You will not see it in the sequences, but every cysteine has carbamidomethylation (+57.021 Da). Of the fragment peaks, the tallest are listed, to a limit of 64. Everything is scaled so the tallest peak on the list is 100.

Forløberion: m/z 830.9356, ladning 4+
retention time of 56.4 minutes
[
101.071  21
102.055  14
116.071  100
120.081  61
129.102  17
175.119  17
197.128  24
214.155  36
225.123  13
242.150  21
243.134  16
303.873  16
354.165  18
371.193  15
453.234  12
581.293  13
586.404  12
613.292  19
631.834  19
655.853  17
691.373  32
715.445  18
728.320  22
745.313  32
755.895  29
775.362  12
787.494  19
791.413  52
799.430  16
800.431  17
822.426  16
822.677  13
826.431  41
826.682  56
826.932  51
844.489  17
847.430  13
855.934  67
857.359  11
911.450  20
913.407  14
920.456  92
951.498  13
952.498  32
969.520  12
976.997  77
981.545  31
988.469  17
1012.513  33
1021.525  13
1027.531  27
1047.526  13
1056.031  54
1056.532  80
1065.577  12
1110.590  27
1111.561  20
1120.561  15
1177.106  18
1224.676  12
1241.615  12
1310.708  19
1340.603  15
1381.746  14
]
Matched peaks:
175.119,y1 +R
586.404,y5
715.445,y6 +E
844.489,y7 +E
981.545,y8 +H
1110.590,y9 +E
1310.708,y11 +SL
655.853,y11++
1381.746,y12 +A
691.373,y12++
755.895,y13++ +E
791.413,y14++ +A
855.934,y15++ +E
920.456,y16++ +E
976.997,y17++ +L
1012.513,y18++ +A
1056.031,y19++ +S
242.150,b2 +QL
371.193,b3 +E
969.520,b8
847.430,y15-NH3++
911.450,y16-H2O++
1047.526,y19-NH3++
225.123,b2-NH3
354.165,b3-NH3
453.234,b4-NH3
581.293,b5-H2O
952.498,b8-NH3
1065.577,b9-NH3
101.071,a1
214.155,a2
826.682,precursor-NH3++++
243.134,int(LE)
102.055,immonium E
826.932,precursor-NH3++++ 13C
1056.532,y19++ 13C
Candidate: QLEVEKLELQSALEEAEASLEHEEGKILR (secure)
Theoretical neutral mass: 3319.7147 Da
Matched intensity: 63%
Bond coverage: 18 of 28
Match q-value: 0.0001
From protein: Myosin-6 (MYH6, P13533)
Position in protein: 1534-1562
Residues whose order the peaks leave open: Q1-L2, V4-E8, L9-Q10, S19-L20, G25-L28

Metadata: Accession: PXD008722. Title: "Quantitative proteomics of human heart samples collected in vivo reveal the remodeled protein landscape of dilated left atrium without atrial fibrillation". The analysed material came from Homo sapiens. Recorded for this sample: material: right atrium biopsy; clinical group: mitral valve regurgitation; fraction: 9. Protein cleavage by trypsin. Acquired on Q Exactive with HCD.